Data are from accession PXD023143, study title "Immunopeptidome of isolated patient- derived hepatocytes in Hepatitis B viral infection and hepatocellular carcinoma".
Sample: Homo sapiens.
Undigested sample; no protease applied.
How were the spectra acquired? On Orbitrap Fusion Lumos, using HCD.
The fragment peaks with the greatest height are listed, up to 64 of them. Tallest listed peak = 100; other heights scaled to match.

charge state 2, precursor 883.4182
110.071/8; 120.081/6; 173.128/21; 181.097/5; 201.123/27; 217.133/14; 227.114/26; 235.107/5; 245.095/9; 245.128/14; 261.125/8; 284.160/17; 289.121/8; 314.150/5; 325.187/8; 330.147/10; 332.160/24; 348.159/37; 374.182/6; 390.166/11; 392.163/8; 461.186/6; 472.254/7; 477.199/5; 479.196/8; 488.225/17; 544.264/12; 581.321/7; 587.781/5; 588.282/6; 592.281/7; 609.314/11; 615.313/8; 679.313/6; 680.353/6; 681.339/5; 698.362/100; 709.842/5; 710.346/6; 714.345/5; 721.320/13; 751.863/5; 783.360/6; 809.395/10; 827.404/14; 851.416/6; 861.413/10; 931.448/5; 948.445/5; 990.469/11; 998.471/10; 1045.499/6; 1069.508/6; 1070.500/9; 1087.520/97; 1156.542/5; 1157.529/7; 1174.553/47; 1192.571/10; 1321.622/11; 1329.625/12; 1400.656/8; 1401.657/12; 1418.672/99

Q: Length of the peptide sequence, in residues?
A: Peptide length = 15 residues.

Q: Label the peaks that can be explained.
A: y6+ = 698.362, y12+ = 1418.672, y9+ = 1087.520, y10+ = 1174.553, b3+ = 348.159, b2+ = 201.123, y2+ = 227.114, int PFS = 332.160, a2+ = 173.128, y4+ = 488.225, b3-CH4SO+ = 284.160, int PF = 245.128, int PF-CO = 217.133, y7+ = 827.404, int PFSPYE = 721.320, y9++ = 544.264, y12-NH3+ = 1401.657, y11+ = 1321.622, y8+ = 990.469, int PYE = 390.166, int PLNFH = 609.314, b3-H2O+ = 330.147, y7-H2O+ = 809.395, int M[+15.9949]P = 245.095, y9-NH3+ = 1070.500, y12-H2O+ = 1400.656, int PLN = 325.187, int M[+15.9949]PF = 392.163, imm(H) = 110.071, int LM[+15.9949] = 261.125, int M[+15.9949]PFS = 479.196, b6-CH4SO+ = 615.313, b5+ = 592.281, int PLNF = 472.254, y10-NH3+ = 1157.529, b6+ = 679.313, imm(F) = 120.081, y9-H2O+ = 1069.508, y13++ = 783.360, y12++ 13C = 710.346, parent-CH4SO++ = 851.416, y3+ = 374.182, y10++ 13C = 588.282, y10-H2O+ = 1156.542, int PFS-H2O = 314.150, int PYEPLN = 714.345, y6-NH3+ = 681.339, int FS = 235.107, y12++ = 709.842, y10++ = 587.781, int SPYE = 477.199

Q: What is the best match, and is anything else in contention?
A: SLM[+15.9949]PFSPYEPLNFHA, 99%